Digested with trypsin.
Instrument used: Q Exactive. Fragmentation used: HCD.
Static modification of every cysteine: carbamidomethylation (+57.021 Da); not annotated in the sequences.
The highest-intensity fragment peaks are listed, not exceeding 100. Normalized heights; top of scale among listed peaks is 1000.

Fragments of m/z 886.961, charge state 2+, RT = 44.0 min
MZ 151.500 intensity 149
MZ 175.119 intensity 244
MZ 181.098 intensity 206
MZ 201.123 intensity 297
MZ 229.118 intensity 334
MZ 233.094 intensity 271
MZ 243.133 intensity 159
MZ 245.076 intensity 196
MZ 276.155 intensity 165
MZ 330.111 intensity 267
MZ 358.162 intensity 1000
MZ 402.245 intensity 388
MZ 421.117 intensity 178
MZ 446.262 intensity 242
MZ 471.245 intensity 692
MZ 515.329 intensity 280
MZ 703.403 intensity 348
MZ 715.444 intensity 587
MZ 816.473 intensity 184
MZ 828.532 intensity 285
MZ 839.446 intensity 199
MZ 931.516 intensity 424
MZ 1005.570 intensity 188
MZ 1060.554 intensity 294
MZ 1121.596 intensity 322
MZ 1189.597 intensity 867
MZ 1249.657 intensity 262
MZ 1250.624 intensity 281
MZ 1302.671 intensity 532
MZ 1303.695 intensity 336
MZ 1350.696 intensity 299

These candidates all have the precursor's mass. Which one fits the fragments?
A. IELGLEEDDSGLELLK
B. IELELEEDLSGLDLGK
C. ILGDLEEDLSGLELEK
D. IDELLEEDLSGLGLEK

D

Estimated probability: 0.99
Fragment matches:
358.16  b3
1189.60  y11
471.25  b4
1302.67  y12
931.52  y9
703.40  y7
229.12  b2
201.12  a2
1060.55  y10
446.26  y4
245.08  int. DE
816.47  y8
276.16  y2
243.13  int. EL